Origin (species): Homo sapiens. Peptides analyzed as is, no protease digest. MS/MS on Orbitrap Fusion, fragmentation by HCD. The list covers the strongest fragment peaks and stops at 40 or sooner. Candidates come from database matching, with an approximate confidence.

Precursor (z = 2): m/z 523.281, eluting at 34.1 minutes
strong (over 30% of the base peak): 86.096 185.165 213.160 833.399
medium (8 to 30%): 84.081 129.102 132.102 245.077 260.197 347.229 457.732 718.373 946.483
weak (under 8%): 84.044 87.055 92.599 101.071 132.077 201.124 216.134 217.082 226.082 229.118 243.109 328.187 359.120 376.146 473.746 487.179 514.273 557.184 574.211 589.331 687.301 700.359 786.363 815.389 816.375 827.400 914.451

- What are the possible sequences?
  VLDENQSKL (prob. 0.99)

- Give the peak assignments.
  132.10 [y1] | 260.20 [y2] | 347.23 [y3] | 589.33 [y5] | 718.37 [y6] | 833.40 [y7] | 946.48 [y8] | 473.75 [y8++] | 213.16 [b2] | 328.19 [b3] | 786.36 [b7] | 914.45 [b8] | 457.73 [b8++] | 700.36 [y6-H2O] | 815.39 [y7-H2O] | 816.38 [y7-NH3] | 185.17 [a2] | 514.27 [precursor-H2O++] | 201.12 [LD-CO internal] | 216.13 [SK internal] | 217.08 [DE-CO internal] | 229.12 [LD internal] | 243.11 [NQ internal] | 245.08 [DE internal] | 359.12 [DEN internal] | 487.18 [DENQ internal] | 84.04 [Imm-E-H2O] | 84.08 [Imm-K-NH3] | 86.10 [Imm-L/I] | 87.06 [Imm-N] | 101.07 [Imm-Q]

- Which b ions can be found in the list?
  b2, b3, b7 and b8.

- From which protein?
  E3 ubiquitin-protein ligase TRAF7 (TRAF7, Q6Q0C0), residues 339 to 347.

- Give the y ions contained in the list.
  y1, y2, y3, y5, y6, y7 and y8.

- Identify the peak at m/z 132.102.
  Peak at m/z 132.102, assigned y1: the last residue (L), charge 1+.